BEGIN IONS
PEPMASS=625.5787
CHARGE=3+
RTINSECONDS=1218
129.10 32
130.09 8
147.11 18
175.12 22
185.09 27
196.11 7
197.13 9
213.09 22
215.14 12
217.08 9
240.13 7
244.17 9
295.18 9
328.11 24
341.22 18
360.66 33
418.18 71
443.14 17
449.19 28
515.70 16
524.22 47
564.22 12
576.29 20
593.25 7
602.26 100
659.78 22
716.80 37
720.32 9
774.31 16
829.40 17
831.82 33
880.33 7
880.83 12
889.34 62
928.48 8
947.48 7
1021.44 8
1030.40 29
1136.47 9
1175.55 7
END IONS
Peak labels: {"602.26": "y10++", "418.18": "y6++", "889.34": "y15++", "524.22": "y8++", "716.80": "y12++", "360.66": "y5++", "831.82": "y14++", "1030.40": "y8-NH3", "449.19": "y3", "185.09": "a2", "328.11": "b3", "659.78": "y11++", "175.12": "y1", "213.09": "b2", "443.14": "b4", "774.31": "y13++", "515.70": "y8-NH3++", "564.22": "y4", "880.83": "y15-NH3++", "197.13": "VP internal", "720.32": "y5", "880.33": "y15-H2O++"}
Candidates, best first:
1) PDDDNDGVPDDRDNC[+57.0215]R (confidence 99%)
Mods: carbamidomethylation on C15 | Chemical formula: C70H107N25O34S | Precursor mass error: +0.5 ppm | Cleavages seen: 12 of 15 | Protein match: Thrombospondin-2 (THBS2, P35442) | Protein positions: 898-913 | Neutral mass: 1873.714 Da | Order taken from the database: G7-V8, P9-D10, N14-C15

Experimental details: Sample from Homo sapiens. Sample details: clinical group: histologically normal; time: adult; material: pancreas; extract: basic reversed-phase peptide fractionation; method: basic reversed-phase fractionation, LTQ Orbitrap Elite; fraction: 08. MS2 fragmentation method: HCD.